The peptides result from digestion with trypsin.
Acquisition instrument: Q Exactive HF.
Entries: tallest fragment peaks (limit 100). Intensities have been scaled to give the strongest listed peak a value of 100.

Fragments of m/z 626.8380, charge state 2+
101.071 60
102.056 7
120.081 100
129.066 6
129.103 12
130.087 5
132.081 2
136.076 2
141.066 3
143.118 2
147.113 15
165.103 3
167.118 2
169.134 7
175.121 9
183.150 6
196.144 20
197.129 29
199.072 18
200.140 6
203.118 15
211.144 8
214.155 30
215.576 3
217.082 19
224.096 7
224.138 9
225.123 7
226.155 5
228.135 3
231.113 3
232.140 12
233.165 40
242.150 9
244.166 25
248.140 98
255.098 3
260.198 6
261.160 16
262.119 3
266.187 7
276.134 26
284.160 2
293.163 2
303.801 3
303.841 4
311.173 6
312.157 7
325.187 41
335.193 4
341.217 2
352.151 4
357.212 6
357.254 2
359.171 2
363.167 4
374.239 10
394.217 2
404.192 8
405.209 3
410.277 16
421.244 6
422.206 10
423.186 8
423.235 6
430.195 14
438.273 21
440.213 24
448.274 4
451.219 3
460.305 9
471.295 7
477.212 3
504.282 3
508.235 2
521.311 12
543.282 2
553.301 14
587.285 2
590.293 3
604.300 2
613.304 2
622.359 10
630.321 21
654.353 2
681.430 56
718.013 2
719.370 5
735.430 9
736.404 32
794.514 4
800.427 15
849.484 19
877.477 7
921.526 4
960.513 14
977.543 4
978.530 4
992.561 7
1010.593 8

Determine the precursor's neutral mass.
Applying (m/z − 1.00728) × 2 yields 1251.661 Da.

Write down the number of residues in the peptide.
10 residues.

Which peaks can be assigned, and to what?
y1 = 147.113, y2 = 260.198, y3 = 374.239, y4 = 521.311, y5 = 622.359, y6 = 736.404, y7 = 849.484, y8 = 977.543, b1 = 129.066, b2 = 276.134, b3 = 404.192, y1-H2O = 129.103, y1-NH3 = 130.087, y3-NH3 = 357.212, y4-NH3 = 504.282, y6-NH3 = 719.370, y8-NH3 = 960.513, b5-H2O = 613.304, a1 = 101.071, a2 = 248.140, int. NTF = 363.167, int. NTFN = 477.212, imm. F = 120.081

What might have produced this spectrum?
[Carbamidomethyl]-AFQINTFNLK
Reliability: 85%
Other possibilities: something else - 15%

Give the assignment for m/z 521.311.
m/z 521.311, ion y4, the last 4 residues (FNLK), charge 1+.

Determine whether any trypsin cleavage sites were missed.
None.

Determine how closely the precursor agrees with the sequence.
The m/z should be 626.8379 in theory, so the error is +0.2 ppm.